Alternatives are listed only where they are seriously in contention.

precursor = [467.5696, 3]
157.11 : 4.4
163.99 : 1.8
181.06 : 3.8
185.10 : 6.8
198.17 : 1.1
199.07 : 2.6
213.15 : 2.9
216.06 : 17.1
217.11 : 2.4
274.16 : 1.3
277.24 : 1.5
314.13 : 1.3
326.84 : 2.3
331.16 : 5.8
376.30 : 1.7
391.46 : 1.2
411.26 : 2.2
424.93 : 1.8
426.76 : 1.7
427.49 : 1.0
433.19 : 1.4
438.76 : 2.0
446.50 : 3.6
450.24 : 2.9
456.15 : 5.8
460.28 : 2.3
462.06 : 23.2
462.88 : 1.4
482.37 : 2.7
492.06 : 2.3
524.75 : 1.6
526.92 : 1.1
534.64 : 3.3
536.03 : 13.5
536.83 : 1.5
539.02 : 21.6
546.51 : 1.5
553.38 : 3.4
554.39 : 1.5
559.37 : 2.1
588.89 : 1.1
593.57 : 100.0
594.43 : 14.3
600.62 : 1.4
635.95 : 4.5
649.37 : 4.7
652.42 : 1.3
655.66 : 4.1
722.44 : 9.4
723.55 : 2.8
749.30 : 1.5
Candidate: SQDFAAEVAAHVR (99%)
Modified residues: none
Molecular formula: C60H93N19O20
Monoisotopic mass: 1399.6844 Da
Precursor error: +1.8 ppm
Explained intensity: 50%
Backbone bonds with an ion: 6 of 12
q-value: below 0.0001
Precursor neutral mass: 1399.687 Da
Ions assigned: y1-H2O (157.11), b2-NH3 (199.07), b2 (216.06), y6++ (326.84), b3 (331.16), y3 (411.26), y4 (482.37), y10++ (536.03), y5 (553.38), y5 isotope (554.39), y11++ (593.57)

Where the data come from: The biological source of the sample is Cutibacterium granulosum DSM 20700. Protein digestion was performed with trypsin. Instrument used: Orbitrap Fusion Lumos. Fragmentation used: CID. Fragment masses are of low resolution, good to about 0.5 m/z.